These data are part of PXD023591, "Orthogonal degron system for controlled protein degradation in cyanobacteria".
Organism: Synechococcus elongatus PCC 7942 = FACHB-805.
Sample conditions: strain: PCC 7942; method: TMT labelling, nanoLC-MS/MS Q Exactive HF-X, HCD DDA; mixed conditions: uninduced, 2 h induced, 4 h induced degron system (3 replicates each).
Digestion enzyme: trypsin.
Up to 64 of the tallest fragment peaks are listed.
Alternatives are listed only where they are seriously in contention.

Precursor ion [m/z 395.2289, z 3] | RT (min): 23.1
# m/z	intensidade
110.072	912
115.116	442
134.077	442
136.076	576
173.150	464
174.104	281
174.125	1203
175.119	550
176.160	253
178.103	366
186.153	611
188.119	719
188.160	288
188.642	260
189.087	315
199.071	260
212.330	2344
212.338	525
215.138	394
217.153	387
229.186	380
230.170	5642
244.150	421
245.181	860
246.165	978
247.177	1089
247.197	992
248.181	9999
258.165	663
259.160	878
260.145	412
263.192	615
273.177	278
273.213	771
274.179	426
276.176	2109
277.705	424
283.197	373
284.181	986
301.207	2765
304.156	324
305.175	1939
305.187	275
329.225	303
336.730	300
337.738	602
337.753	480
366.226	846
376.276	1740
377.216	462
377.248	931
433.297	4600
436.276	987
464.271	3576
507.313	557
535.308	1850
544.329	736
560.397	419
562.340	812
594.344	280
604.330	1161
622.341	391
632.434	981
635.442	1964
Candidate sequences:
- (tmt)-AYASEGK(tmt) 99%
Modifications: a TMT 6/10/11-plex tag on the N-terminus and a TMT 6/10/11-plex tag on K7 | Precursor mass error: -0.1 ppm | Explained intensity: 39% | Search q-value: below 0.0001 | Measured neutral mass: 1182.665 Da
Matched peaks: immonium Y = 136.076, y1^2 = 188.642, y2^2 = 217.153, cleaved tag = 230.170, a1 = 273.213, b1 = 301.207, y1 = 376.276, y2 = 433.297, a2 = 436.276, b2 = 464.271, a3 = 507.313, b3 = 535.308, y3-H2O = 544.329, y3 = 562.340, a4 = 594.344, b4-H2O = 604.330, b4 = 622.341